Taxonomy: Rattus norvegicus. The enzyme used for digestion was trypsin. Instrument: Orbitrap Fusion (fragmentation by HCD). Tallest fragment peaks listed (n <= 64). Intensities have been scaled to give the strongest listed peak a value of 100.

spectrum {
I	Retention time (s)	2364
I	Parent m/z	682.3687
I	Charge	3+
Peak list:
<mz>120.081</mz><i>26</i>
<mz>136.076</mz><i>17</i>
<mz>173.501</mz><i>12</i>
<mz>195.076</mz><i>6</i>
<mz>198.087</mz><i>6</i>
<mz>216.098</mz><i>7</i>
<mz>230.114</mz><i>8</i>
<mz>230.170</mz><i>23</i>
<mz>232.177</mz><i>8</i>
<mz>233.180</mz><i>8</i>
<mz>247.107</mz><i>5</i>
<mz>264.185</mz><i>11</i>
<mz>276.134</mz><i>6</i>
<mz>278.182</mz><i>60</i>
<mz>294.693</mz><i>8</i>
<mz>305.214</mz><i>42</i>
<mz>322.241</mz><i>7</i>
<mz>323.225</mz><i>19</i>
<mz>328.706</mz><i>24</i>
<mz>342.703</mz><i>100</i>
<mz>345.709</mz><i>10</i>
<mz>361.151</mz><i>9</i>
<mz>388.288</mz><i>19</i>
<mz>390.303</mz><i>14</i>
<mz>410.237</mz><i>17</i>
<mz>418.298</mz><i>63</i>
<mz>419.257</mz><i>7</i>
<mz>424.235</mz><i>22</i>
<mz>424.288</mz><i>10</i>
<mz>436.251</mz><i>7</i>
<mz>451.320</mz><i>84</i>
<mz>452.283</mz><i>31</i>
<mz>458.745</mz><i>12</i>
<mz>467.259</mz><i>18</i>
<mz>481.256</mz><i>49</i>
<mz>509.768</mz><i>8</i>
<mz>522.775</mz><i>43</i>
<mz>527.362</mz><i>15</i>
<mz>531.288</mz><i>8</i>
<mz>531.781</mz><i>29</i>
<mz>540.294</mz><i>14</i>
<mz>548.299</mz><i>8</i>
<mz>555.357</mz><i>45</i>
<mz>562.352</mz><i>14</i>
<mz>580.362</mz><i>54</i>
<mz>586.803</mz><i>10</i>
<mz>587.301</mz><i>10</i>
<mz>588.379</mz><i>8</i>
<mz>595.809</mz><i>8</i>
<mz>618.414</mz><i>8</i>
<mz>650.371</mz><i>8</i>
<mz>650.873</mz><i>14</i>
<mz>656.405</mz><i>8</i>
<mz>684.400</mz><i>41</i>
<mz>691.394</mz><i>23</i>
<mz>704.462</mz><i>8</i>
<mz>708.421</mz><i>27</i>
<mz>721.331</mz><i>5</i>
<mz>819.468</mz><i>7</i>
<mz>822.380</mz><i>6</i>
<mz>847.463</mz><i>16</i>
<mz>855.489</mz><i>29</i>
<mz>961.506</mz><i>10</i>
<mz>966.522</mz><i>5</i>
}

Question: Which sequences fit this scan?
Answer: (tmtpro)-LHEYNTQFQEK(tmtpro) (confident)

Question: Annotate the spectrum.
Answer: 451.320 y1, 580.362 y2, 708.421 y3, 855.489 y4, 418.298 b1, 555.357 b2, 278.182 b2^2, 684.400 b3, 342.703 b3^2, 847.463 b4, 424.235 b4^2, 961.506 b5, 481.256 b5^2, 531.781 b6^2, 595.809 b7^2, 562.352 y2-18, 691.394 y3-17, 345.709 y3-18^2, 966.522 y5-17, 522.775 b6-18^2, 586.803 b7-18^2, 587.301 b7-17^2, 390.303 a1, 527.362 a2, 656.405 a3, 819.468 a4, 198.087 internal-NT-18, 216.098 internal-NT, 230.114 internal-TQ, 276.134 internal-QF, 120.081 Imm-F, 136.076 Imm-Y, 305.214 intact tag

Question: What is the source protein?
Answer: Phosphatidylinositol 3-kinase regulatory subunit alpha (Pik3r1, Q63787), residues 449 to 459 (other genes whose proteins hold it: 1).

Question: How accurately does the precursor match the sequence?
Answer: Against the calculated m/z of 682.3698, the error is -1.6 ppm.